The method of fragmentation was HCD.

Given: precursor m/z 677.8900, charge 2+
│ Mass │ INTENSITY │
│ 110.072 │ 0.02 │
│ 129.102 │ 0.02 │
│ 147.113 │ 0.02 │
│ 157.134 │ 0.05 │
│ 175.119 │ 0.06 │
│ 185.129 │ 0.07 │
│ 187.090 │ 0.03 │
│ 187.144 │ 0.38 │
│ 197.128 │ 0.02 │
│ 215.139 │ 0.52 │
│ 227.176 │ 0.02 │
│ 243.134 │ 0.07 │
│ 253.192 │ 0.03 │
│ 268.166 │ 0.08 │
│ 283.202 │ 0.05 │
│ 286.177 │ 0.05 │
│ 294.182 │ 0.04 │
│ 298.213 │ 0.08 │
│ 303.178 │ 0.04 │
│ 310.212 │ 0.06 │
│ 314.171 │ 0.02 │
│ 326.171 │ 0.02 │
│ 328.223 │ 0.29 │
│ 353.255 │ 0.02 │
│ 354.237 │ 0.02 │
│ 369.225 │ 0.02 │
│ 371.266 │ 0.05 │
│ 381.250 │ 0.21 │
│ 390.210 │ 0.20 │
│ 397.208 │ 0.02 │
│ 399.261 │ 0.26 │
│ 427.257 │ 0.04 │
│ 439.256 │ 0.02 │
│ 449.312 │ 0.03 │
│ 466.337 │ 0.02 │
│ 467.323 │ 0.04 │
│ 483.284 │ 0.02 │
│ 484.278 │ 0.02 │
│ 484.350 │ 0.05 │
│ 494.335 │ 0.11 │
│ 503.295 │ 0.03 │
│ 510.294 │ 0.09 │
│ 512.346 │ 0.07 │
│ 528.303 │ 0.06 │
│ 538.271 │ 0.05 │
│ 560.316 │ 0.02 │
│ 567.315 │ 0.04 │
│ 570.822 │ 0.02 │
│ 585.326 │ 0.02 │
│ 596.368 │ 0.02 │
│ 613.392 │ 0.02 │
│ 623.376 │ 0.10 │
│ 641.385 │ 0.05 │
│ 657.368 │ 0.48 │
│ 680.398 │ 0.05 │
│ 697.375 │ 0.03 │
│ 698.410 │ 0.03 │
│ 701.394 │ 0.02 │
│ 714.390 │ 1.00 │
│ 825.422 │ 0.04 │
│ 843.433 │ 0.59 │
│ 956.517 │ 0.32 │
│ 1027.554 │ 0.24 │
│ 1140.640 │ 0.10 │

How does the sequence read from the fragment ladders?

From precursor m/z 677.8900 and charge 2+, the neutral mass comes to 1353.765 Da.

y series, C-terminal end first, starting from the mass of water plus a proton (19.018):
y1 175.119: +156.101 = R
y2 303.178: +128.059 = Q
y3 390.210: +87.032 = S
y4 503.295: +113.085 = L/I
y5 560.316: +57.021 = G
y6 657.368: +97.052 = P
y7 714.390: +57.022 = G
y8 843.433: +129.043 = E
y9 956.517: +113.084 = L/I
y10 1027.554: +71.037 = A
y11 1140.640: +113.086 = L/I
Whole peptide (MH+) minus the last y ion: 214.13 = perhaps L/I + T (order unknown)

b ladder, read from the N-terminal end, beginning with a proton (1.007):
b2 215.139: +214.132 = perhaps L/I + T (order unknown)
b3 328.223: +113.084 = L/I
b4 399.261: +71.038 = A
b5 512.346: +113.085 = L/I
b6 641.385: +129.039 = E
b7 698.410: +57.025 = G

What the steps support is [214.132]LALEGPGLSQR; they leave the rest open. Each L may be isoleucine.

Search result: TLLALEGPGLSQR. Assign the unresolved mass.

214.132 Da is TL, whose residues add up to 214.132.
Calculated mass 1353.762 Da; observed 1353.765 Da.

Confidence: 99%
Explained peaks:
175.119: y1
303.178: y2
390.210: y3
503.295: y4
560.316: y5
657.368: y6
714.390: y7
843.433: y8
956.517: y9
1027.554: y10
1140.640: y11
570.822: y11(2+)
215.139: b2
328.223: b3
399.261: b4
512.346: b5
641.385: b6
698.410: b7
825.422: y8-H2O
197.128: b2-H2O
310.212: b3-H2O
381.250: b4-H2O
494.335: b5-H2O
623.376: b6-H2O
680.398: b7-H2O
187.144: a2
371.266: a4
484.350: a5
613.392: a6
157.134: LA-CO internal
185.129: LA internal
227.176: LL internal
243.134: LE internal
268.166: PGL internal
298.213: LLA internal
314.171: ALE internal
397.208: LEGP internal
427.257: LALE internal